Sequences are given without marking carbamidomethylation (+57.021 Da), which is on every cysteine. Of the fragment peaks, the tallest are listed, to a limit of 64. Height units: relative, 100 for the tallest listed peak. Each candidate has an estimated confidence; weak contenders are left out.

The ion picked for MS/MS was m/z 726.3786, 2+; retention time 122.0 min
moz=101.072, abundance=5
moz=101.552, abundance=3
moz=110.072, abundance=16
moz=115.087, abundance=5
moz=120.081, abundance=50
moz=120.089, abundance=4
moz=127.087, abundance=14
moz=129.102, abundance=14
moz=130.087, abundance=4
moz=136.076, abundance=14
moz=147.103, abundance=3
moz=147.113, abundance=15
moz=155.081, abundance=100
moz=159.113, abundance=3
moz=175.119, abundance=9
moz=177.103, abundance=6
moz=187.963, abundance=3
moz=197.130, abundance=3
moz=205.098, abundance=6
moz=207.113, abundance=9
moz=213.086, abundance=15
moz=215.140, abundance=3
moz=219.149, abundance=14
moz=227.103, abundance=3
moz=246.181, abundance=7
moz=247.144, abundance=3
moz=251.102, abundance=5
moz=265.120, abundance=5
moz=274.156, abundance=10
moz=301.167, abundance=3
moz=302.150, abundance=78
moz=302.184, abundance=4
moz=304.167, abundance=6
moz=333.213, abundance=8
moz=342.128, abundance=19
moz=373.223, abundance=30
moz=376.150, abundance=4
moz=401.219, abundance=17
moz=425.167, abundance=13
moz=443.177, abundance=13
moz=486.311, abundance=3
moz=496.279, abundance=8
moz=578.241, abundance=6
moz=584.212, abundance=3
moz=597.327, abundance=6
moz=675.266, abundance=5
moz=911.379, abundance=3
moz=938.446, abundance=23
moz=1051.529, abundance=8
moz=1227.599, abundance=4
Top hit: PGFVLPDETYSVK
Confidence: 0.99
Formula: C68H102N14O21 | Calculated mass: 1450.7344 Da | Error: +5.7 ppm | Intensity explained: 80% | Bond coverage: 9 of 12 | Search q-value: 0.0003 | Precursor neutral mass: 1450.743 Da | Termini: one end was not made by the enzyme
Fragment ions: 120.081 -> imm F; 127.087 -> a2; 129.102 -> y1-H2O; 130.087 -> y1-NH3; 136.076 -> imm Y; 147.113 -> y1; 155.081 -> b2; 177.103 -> internal-GF-CO; 205.098 -> internal-GF; 213.086 -> internal-PD; 219.149 -> internal-FV-CO; 246.181 -> y2; 247.144 -> internal-FV; 251.102 -> internal-YS; 265.120 -> internal-TY; 274.156 -> a3; 302.150 -> b3; 304.167 -> internal-GFV; 333.213 -> y3; 342.128 -> internal-PDE; 373.223 -> a4; 401.219 -> b4; 443.177 -> internal-PDET; 496.279 -> y4; 597.327 -> y5; 938.446 -> y8; 1051.529 -> y9

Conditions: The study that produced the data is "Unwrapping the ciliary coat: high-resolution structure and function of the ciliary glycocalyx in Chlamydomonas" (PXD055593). Sampled organism(s): Chlamydomonas reinhardtii. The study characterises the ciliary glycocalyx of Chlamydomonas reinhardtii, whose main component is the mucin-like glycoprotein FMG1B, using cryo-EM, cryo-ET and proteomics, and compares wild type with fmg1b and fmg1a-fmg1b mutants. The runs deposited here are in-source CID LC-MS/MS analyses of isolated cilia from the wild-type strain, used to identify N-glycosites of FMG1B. Recorded for this sample: strain: M32; genotype: wild type; material: isolated cilia. The proteins underwent trypsin digestion. Spectra from Q Exactive HF, fragmentation method HCD.